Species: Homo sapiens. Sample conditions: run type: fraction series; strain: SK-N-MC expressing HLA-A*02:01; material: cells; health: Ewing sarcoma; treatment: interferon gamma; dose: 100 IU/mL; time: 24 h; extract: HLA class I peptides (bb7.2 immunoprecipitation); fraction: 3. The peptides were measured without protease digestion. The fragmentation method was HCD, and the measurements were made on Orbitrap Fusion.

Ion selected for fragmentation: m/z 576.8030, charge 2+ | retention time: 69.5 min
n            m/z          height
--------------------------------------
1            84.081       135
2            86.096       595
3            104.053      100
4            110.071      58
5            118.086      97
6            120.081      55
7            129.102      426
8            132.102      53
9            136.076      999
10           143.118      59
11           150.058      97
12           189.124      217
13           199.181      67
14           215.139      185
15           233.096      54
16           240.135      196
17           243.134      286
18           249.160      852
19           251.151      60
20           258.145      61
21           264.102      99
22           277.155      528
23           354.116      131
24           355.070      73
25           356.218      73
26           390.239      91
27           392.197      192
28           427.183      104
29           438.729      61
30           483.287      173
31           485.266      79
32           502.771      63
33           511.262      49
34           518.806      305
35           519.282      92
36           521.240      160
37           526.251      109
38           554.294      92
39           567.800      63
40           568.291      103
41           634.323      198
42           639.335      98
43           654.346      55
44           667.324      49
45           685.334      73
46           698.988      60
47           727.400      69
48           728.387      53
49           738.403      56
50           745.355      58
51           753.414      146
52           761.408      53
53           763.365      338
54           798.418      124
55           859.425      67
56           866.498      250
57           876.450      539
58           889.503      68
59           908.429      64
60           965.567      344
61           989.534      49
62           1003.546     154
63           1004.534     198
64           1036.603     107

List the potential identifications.
YLIELEKNM
Chance of being right: 0.99

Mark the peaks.
y1 = 150.058 | y2 = 264.102 | y3 = 392.197 | y4 = 521.240 | y5 = 634.323 | y6 = 763.365 | y7 = 876.450 | y7^2 = 438.729 | y8 = 989.534 | b2 = 277.155 | b3 = 390.239 | b4 = 519.282 | b6 = 761.408 | b7 = 889.503 | b8 = 1003.546 | y6-H2O = 745.355 | y7-NH3 = 859.425 | a2 = 249.160 | parent-H2O^2 = 567.800 | parent-NH3^2 = 568.291 | IE-CO internal = 215.139 | EK-H2O internal = 240.135 | IE internal = 243.134 | EK internal = 258.145 | LIE internal = 356.218 | immonium K-NH3 = 84.081 | immonium L/I = 86.096 | immonium M = 104.053 | immonium Y = 136.076
Probably co-isolated: KVPAEEVLVAV/2 at m/z 577.35, with y1 = 118.086 | y2 = 189.124 | b6 = 654.346 | b7 = 753.414 | b8 = 866.498 | b9 = 965.567 | b10 = 1036.603